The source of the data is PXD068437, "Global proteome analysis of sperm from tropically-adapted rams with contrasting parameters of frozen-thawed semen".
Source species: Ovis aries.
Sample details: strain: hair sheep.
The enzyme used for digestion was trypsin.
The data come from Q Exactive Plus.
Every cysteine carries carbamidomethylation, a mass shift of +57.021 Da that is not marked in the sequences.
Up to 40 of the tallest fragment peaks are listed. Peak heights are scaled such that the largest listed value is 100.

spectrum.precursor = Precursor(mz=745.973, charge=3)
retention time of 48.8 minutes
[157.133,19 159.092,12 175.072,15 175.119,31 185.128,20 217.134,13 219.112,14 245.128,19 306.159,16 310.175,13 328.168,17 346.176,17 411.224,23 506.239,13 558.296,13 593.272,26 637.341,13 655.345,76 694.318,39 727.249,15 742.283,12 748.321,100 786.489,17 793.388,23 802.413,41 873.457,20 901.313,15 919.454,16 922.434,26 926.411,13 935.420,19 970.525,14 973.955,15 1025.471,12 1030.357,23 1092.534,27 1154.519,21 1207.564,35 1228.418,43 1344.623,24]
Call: unidentified
Observed mass: 2234.897 Da